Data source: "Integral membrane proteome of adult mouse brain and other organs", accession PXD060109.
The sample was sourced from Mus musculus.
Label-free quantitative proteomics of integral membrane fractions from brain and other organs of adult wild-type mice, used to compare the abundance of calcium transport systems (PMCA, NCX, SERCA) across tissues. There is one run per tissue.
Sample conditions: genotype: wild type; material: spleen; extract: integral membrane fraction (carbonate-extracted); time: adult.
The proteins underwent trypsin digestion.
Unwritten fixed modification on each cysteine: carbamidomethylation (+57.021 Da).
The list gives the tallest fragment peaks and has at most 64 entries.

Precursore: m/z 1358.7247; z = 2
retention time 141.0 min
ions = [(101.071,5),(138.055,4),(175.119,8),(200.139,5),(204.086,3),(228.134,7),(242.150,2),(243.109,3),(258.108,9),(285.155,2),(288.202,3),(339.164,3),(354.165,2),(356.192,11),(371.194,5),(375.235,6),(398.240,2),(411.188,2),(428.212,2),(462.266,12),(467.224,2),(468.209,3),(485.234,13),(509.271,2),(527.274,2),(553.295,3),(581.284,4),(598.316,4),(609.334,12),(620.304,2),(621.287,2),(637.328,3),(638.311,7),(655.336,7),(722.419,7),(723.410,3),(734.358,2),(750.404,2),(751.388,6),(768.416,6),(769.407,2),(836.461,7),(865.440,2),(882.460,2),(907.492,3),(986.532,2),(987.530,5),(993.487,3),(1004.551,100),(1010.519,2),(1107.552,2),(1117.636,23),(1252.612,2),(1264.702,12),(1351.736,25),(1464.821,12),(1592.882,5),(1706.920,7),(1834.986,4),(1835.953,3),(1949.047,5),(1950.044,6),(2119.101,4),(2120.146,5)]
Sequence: NLQELGLNQNQLSFLPANLFSSLR
ID confidence: 99%
Runners-up: none in contention
PTMs: none | Chemical formula: C121H194N34O37 | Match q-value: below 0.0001 | Species: Mus musculus | Neutral mass: 2715.435 Da | Stretches of unproven order: N1-L2
Peak labels: Imm-Q = 101.071; y1 = 175.119; a2 = 200.139; b2 = 228.134; LQ internal = 242.150; NQ internal = 243.109; QE internal = 258.108; GLN internal = 285.155; y2 = 288.202; b3-NH3 = 339.164; b3 = 356.192; LQE internal = 371.194; y3 = 375.235; LGLN internal = 398.240; QELG internal = 428.212; y4 = 462.266; b4-H2O = 467.224; b4-NH3 = 468.209; b4 = 485.234; b5 = 598.316; y5 = 609.334; b6-H2O = 637.328; b6-NH3 = 638.311; b6 = 655.336; y6 = 722.419; b7-H2O = 750.404; b7 = 768.416; y7 = 836.461; b8-NH3 = 865.440; b8 = 882.460; y8 = 907.492; y9-H2O = 986.532; y9-NH3 = 987.530; b9-NH3 = 993.487; y9 = 1004.551; b9 = 1010.519; b10-NH3 = 1107.552; y10 = 1117.636; b11 = 1252.612; y11 = 1264.702; y12 = 1351.736; y13 = 1464.821; y14 = 1592.882; y15 = 1706.920; y16 = 1834.986